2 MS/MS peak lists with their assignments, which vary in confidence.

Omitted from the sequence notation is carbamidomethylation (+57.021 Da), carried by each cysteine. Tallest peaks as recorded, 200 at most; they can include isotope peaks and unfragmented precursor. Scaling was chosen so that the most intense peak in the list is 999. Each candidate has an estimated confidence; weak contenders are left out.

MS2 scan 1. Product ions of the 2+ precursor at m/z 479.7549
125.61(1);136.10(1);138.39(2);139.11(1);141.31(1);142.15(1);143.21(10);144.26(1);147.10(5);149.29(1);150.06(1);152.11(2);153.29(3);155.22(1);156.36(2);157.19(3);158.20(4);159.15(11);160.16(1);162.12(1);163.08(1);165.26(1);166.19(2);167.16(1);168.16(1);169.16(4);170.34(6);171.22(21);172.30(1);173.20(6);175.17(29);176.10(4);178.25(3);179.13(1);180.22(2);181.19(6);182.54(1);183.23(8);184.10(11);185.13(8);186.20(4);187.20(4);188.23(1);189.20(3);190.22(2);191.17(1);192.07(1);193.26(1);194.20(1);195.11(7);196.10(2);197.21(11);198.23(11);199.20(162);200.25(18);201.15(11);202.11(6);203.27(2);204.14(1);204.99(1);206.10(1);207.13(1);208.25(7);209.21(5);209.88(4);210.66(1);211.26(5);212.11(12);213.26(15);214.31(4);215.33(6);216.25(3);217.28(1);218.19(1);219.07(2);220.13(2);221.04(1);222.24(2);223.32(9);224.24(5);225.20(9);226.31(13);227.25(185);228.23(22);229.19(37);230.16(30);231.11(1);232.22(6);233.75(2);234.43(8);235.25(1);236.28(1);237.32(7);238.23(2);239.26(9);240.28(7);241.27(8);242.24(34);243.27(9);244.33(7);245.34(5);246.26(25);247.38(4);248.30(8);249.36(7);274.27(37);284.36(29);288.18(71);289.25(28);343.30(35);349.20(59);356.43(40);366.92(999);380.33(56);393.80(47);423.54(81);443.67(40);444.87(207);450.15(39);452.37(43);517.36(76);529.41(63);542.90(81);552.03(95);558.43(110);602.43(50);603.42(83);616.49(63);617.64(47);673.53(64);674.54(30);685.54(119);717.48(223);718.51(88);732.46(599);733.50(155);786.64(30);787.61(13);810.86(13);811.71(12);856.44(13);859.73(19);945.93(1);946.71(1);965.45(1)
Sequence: unassigned

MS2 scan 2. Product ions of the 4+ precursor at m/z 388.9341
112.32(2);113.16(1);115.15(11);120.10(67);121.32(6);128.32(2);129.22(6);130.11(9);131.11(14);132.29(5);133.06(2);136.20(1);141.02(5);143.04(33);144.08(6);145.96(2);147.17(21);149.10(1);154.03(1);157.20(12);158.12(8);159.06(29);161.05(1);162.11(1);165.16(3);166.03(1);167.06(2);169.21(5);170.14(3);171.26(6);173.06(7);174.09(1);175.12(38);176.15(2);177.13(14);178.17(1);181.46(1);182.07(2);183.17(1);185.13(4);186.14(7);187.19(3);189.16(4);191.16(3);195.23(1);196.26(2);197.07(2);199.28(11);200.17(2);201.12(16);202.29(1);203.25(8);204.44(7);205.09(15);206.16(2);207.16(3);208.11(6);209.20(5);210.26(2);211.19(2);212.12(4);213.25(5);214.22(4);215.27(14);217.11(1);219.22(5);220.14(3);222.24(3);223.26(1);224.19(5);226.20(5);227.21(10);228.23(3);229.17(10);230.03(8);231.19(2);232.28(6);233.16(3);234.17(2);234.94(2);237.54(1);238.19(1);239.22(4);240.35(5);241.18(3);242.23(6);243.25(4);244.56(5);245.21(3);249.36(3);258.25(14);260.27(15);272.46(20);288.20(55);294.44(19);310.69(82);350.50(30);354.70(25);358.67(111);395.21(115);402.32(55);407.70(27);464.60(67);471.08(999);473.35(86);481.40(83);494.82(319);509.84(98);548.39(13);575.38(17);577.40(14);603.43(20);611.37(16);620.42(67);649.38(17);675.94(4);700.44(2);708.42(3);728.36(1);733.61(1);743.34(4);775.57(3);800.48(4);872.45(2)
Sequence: no peptide assigned

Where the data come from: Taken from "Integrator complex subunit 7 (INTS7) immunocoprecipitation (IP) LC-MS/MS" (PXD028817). The sample originates from Mus musculus. Digestion: trypsin. What were the spectra measured on? LTQ Orbitrap Velos. Expect fragment mass errors of up to 0.5 m/z.